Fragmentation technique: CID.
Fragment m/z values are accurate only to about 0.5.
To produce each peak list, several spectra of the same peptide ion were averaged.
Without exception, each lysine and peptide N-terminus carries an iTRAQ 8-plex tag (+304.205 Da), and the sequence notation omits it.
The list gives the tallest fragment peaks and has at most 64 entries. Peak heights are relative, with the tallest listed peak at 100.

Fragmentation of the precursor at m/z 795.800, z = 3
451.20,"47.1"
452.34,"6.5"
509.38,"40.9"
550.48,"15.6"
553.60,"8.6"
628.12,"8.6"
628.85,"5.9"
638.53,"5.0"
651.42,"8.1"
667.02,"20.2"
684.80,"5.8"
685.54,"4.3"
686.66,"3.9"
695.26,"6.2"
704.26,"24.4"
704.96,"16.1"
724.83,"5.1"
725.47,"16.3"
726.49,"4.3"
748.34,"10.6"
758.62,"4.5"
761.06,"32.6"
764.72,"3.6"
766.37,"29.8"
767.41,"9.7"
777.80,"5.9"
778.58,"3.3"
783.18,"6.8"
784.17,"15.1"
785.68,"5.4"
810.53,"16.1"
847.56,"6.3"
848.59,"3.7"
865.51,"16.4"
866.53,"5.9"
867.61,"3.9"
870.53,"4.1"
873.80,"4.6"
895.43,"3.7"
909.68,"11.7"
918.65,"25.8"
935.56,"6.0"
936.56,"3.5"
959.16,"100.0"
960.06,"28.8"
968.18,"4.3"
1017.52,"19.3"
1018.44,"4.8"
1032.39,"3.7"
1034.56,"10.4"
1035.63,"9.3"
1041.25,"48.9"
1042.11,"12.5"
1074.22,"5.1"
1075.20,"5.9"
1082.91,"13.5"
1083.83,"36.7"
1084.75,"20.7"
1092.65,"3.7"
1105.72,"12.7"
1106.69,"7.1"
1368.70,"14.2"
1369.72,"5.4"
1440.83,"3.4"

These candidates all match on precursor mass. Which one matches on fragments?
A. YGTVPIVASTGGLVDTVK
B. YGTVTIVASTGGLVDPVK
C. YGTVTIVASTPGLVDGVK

Chosen: A (YGTVPIVASTGGLVDTVK). Matched fragment ions of the b and y series: 12 for A, 5 for B and 5 for C.

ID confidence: 99%
Fragment matches: [(451.20, "y1+"), (452.34, "y1+ isotope"), (550.48, "y2+"), (553.60, "b8++"), (638.53, "b10-H2O++"), (651.42, "y3+"), (667.02, "b11-H2O++"), (704.26, "b12++"), (725.47, "b4+"), (726.49, "b4+ isotope"), (748.34, "y4-H2O+"), (761.06, "b13++"), (766.37, "y4+"), (767.41, "y4+ isotope"), (810.53, "b14++"), (847.56, "y5-H2O+"), (865.51, "y5+"), (866.53, "y5+ isotope"), (909.68, "b16-H2O++"), (918.65, "b16++"), (935.56, "b6+"), (936.56, "b6+ isotope"), (959.16, "b17-H2O++"), (968.18, "b17++"), (1017.52, "y7-H2O+ or b7-NH3+"), (1034.56, "b7+"), (1092.65, "y8+"), (1105.72, "b8+"), (1106.69, "b8+ isotope")]